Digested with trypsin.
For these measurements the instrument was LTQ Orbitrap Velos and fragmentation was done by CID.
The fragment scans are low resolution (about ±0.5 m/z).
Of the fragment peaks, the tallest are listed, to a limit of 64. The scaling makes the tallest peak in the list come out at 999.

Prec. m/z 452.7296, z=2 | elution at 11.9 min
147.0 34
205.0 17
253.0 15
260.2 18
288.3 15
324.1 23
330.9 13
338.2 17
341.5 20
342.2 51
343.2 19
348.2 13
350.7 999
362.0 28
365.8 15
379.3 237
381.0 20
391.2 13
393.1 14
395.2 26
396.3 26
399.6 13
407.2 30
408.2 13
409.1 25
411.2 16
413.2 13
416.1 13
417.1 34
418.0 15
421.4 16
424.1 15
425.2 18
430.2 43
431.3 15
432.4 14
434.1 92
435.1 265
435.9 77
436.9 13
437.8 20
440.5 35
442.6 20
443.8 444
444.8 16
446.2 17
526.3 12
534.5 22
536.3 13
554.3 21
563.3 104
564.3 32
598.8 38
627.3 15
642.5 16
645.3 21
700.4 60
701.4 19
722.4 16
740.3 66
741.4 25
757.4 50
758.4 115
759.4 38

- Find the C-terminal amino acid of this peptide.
  Lysine (K)

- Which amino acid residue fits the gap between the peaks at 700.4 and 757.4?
  They sit 57.0 apart, and that matches glycine (G) (residue mass 57.0).

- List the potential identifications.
  * FGHDSTIK	95%

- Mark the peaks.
    147.0 y1
  324.1 b3-H2O
  342.2 b3
  350.7 y6(2+)
  379.3 y7(2+)
  430.2 y4-H2O
  443.8 precursor-H2O(2+)
  563.3 y5
  564.3 y5+i
  645.3 b6
  700.4 y6
  701.4 y6+i
  757.4 y7
  758.4 b7
  759.4 b7+i